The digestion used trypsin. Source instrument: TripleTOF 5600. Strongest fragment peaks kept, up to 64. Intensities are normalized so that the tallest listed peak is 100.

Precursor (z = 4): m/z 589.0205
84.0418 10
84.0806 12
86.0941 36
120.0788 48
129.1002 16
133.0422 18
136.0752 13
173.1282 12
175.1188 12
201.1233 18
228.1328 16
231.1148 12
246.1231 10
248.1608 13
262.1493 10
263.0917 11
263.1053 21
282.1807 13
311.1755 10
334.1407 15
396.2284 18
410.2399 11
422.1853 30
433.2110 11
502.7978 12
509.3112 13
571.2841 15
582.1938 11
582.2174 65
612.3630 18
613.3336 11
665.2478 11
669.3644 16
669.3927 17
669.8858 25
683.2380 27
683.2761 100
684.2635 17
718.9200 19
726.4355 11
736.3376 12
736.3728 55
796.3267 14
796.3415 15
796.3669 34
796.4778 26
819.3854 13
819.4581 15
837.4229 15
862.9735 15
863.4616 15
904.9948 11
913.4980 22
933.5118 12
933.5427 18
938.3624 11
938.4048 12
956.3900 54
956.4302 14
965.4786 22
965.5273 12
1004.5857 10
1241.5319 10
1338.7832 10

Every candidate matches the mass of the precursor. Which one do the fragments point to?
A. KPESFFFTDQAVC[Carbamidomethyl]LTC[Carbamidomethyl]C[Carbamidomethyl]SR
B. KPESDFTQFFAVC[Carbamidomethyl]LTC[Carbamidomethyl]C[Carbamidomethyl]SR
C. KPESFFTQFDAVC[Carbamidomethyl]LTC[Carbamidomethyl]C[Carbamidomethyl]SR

Answer: C
b and y ions matched to peaks: 8 for A, 7 for B and 11 for C.

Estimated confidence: confident
Peak identities: y5 (683.2761), y4 (582.2174), b6 (736.3728), y7 (956.3900), Imm-F (120.0788), Imm-L/I (86.0941), y3 (422.1853), b8 (965.4786), b5-H2O (571.2841), y6 (796.3415), b7 (837.4229), int FDA (334.1407), y15 2+ (956.4302), Imm-K-NH3 (84.0806), y1 (175.1188), y5-H2O (665.2478), int FDAV (433.2110), y7-H2O (938.3624), y2 (262.1493), y10 (1241.5319)